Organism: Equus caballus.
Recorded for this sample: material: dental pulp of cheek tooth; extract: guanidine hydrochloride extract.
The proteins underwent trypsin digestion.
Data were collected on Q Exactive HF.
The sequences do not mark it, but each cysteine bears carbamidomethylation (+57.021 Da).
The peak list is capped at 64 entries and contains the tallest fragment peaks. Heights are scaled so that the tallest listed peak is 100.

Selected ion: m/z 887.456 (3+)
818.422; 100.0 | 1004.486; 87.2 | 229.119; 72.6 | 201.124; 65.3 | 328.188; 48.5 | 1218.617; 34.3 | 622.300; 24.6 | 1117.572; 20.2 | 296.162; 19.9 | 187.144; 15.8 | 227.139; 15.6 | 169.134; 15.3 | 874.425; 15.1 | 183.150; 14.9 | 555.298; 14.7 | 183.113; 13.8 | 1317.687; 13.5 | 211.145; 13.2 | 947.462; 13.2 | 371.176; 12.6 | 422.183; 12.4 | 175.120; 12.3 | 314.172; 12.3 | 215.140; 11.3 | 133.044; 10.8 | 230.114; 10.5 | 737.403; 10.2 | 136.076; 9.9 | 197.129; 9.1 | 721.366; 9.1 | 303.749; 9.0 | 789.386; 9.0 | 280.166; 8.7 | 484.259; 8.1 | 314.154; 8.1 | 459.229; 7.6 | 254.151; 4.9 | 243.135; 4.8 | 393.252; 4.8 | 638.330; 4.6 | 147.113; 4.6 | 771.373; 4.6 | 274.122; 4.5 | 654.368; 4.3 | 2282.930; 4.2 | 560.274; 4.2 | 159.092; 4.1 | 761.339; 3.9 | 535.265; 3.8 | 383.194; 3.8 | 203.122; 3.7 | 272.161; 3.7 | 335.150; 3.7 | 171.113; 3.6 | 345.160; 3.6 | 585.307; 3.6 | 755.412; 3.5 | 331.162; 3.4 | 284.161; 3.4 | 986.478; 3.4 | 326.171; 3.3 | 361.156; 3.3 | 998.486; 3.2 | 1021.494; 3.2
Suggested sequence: DIVMTQTPLCLAVTLGEPVSISCR
Est. probability: 99%
Competing matches: none
Modified residues: only the fixed ones
Chemical formula: C113H194N30O37S3
Theoretical neutral mass: 2659.3383 Da
Cleavages seen: 17 of 23
Species: Equus caballus
Measured neutral mass: 2659.346 Da
Order not fixed by the main ion series: D1-I2, Q6-T7, P8-A12
Peak identities: 133.044 imm. C(cam), 169.134 int PV-28, 171.113 int AV, 175.120 y1, 183.150 int PL-28, 187.144 int TL-28, 197.129 int PV, 201.124 a2, 211.145 int PL, 215.140 int TL, 229.119 b2, 230.114 int TQ, 254.151 int AVT-18, 272.161 int AVT, 274.122 int LC, 284.161 int PVS, 326.171 int EPV, 328.188 b3, 331.162 int TQT, 335.150 y2, 345.160 int CLA, 361.156 int MTQ, 371.176 int PLC, 383.194 int GEPV, 422.183 y3, 459.229 b4, 484.259 int PLCL, 535.265 y4, 555.298 int PLCLA, 560.274 b5, 622.300 y5, 654.368 int PLCLAV, 721.366 y6, 771.373 b7-18, 789.386 b7, 818.422 y7, 947.462 y8, 986.478 y9-18, 1004.486 y9, 1117.572 y10, 1218.617 y11, 1317.687 y12